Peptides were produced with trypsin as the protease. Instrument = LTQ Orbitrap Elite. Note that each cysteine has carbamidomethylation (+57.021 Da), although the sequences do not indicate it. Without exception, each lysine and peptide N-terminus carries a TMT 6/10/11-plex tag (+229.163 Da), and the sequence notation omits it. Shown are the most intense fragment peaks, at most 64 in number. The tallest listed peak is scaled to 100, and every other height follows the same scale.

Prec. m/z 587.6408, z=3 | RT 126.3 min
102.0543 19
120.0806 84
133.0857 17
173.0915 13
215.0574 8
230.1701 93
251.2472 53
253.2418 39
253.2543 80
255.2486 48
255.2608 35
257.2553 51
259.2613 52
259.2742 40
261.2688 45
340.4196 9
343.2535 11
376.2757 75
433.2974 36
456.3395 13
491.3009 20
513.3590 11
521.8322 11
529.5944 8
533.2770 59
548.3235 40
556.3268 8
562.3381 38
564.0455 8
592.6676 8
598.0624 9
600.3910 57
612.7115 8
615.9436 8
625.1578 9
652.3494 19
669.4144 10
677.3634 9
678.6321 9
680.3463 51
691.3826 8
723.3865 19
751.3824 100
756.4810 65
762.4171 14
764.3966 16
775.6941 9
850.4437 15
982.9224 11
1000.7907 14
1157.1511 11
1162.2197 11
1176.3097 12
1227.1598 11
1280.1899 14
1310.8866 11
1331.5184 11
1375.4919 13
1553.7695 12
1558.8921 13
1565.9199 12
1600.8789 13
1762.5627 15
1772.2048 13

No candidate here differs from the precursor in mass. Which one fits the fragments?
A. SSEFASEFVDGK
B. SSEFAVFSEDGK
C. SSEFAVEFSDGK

Answer: B
Ion types: b and y; matched: 6 for A, 9 for B and 7 for C.

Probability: 99%
Peak labels: 102.0543 is E immonium, 120.0806 is F immonium, 230.1701 is tag ion, 376.2757 is y1, 433.2974 is y2, 533.2770 is b3, 548.3235 is y3, 652.3494 is a4, 677.3634 is y4, 680.3463 is b4, 723.3865 is a5, 751.3824 is b5, 764.3966 is y5, 850.4437 is b6